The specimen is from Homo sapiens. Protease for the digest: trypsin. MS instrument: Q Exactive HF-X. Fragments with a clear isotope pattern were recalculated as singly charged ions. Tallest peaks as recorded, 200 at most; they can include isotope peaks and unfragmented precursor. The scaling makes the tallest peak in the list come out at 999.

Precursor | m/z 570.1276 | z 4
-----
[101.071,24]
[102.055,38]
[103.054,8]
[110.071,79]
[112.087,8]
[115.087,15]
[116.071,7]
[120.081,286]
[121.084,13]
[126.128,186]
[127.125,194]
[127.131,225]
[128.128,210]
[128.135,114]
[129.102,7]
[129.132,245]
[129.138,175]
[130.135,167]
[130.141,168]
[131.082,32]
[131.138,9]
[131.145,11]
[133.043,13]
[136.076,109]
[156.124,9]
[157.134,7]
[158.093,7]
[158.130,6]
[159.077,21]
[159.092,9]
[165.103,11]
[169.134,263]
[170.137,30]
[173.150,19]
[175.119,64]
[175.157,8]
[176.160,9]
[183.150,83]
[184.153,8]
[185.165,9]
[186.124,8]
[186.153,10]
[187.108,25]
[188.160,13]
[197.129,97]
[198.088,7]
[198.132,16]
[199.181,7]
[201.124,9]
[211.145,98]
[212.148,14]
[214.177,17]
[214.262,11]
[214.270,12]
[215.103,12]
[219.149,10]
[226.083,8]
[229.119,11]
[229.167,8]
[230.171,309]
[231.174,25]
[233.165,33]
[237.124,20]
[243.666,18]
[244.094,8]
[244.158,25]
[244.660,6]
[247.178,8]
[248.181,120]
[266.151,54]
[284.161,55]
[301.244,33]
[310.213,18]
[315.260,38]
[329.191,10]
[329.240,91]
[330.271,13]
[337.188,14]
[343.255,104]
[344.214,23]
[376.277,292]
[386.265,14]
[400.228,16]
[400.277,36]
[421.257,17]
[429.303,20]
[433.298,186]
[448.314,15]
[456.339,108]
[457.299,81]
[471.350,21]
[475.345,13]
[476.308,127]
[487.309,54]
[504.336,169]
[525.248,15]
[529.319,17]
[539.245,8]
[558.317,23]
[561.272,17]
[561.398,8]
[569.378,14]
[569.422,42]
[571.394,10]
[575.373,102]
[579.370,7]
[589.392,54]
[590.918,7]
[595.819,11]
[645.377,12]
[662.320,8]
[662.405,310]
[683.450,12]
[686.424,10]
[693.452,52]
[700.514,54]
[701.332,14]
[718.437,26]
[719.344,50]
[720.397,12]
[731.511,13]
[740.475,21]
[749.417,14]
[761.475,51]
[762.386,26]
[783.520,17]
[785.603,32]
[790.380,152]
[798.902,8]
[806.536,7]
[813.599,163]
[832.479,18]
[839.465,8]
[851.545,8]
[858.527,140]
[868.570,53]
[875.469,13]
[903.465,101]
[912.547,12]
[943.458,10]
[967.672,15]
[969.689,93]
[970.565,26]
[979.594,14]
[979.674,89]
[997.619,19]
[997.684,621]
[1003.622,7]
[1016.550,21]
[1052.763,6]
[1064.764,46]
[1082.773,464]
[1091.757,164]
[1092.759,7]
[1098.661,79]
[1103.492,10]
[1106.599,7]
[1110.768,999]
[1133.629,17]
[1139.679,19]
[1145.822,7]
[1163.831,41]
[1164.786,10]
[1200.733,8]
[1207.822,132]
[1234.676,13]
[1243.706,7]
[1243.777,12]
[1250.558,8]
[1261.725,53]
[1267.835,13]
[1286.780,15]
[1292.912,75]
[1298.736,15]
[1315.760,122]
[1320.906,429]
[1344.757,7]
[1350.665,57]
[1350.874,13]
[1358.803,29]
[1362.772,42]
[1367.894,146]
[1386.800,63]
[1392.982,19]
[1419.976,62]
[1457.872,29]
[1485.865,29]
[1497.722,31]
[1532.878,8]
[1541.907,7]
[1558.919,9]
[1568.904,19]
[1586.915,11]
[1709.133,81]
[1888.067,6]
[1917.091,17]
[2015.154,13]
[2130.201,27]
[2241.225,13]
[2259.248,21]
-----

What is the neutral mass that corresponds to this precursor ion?
(m/z − 1.00728) × 4 = 2276.481 Da.

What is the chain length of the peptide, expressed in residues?
It contains 15 residues.

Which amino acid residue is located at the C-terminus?
K, that is, lysine.

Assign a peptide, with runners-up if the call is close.
1. (+229.16)-LK(+229.16)LPSIPLVPVSAQK(+229.16) [99%]

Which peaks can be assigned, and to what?
101.071 Q immonium; 126.128 reporter ion; 127.125 reporter ion; 127.131 reporter ion; 128.128 reporter ion; 128.135 reporter ion; 129.132 reporter ion; 129.138 reporter ion; 130.135 reporter ion; 130.141 reporter ion; 131.082 internal SA-28; 131.138 reporter ion; 131.145 reporter ion; 159.077 internal SA; 169.134 internal VP-28; 170.137 internal VP-28 iso1; 183.150 internal LP-28; 184.153 internal LP-28 iso1; 187.108 internal VS; 197.129 internal VP; 198.132 internal VP iso1; 201.124 internal SI; 211.145 internal LP; 212.148 internal LP iso1; 230.171 whole tag; 231.174 whole tag iso1; 244.158 y2-17(2+); 244.660 y2-17(2+) iso1; 266.151 internal PVS-18; 284.161 internal PVS; 310.213 internal PLV; 315.260 a1; 343.255 b1; 376.277 y1; 421.257 y6-17(2+); 471.350 internal K(+229.16)L; 487.309 y2-17; 504.336 y2; 575.373 y3; 645.377 y4-17; 662.405 y4; 700.514 b2; 761.475 y5; 785.603 a3; 813.599 b3; 858.527 y6; 969.689 a5; 979.674 b5-18; 997.684 b5; 1082.773 a6; 1110.768 b6; 1207.822 b7; 1292.912 a8; 1320.906 b8; 1419.976 b9